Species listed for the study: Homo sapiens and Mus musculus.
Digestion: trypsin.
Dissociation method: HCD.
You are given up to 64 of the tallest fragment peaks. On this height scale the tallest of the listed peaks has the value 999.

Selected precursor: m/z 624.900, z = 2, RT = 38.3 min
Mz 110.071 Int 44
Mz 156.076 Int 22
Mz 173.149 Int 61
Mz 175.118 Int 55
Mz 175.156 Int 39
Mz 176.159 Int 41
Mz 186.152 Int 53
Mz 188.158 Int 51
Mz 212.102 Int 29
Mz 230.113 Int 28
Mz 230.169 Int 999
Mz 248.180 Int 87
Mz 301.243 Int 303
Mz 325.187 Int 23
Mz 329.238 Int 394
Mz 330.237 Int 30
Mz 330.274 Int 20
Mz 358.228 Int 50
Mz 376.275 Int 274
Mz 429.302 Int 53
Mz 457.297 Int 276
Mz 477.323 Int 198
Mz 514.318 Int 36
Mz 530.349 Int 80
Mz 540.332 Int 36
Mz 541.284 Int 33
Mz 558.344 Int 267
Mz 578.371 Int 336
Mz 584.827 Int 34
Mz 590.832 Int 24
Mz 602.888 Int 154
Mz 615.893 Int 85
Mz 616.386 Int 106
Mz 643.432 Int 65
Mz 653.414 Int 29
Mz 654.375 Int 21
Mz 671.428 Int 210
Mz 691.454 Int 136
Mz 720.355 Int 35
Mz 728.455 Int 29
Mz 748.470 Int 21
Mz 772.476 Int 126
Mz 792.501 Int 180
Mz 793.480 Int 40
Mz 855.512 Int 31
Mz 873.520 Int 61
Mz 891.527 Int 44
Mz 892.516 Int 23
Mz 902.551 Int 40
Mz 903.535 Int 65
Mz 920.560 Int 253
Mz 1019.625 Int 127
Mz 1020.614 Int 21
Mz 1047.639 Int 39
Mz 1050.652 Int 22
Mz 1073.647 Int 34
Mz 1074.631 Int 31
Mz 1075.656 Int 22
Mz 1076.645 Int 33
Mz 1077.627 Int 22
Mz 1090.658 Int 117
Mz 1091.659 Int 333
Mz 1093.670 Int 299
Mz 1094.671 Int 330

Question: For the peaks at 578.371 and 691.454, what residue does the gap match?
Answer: The residue mass of leucine or isoleucine (L/I) is 113.084, which matches the gap of 113.083.

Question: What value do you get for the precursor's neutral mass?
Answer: (m/z − 1.00728) × 2 = 1247.785 Da.

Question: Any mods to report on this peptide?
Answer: Yes, report a TMT 6/10/11-plex tag on the N-terminus and a TMT 6/10/11-plex tag on K7.

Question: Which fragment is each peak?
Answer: y1 = 376.275 | y2 = 477.323 | y3 = 578.371 | y4 = 691.454 | y5 = 792.501 | y6 = 920.560 | b1 = 329.238 | b2 = 457.297 | b3 = 558.344 | b4 = 671.428 | b5 = 772.476 | b6 = 873.520 | y6-H2O = 902.551 | y6-NH3 = 903.535 | b3-H2O = 540.332 | b4-H2O = 653.414 | b6-H2O = 855.512 | a1 = 301.243 | a2 = 429.302 | a3 = 530.349 | a4 = 643.432 | parent-H2O++ = 615.893 | parent-NH3++ = 616.386 | internal-QT-H2O = 212.102 | internal-QT = 230.113 | intact tag = 230.169

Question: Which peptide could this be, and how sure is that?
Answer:
- [+229.1629]-VQTITTK[+229.1629] [very high, 99%]

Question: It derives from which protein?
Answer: DNA (cytosine-5)-methyltransferase 3B (DNMT3B, Q9UBC3, Homo sapiens), residues 771 to 777 (other genes whose proteins hold it: 2).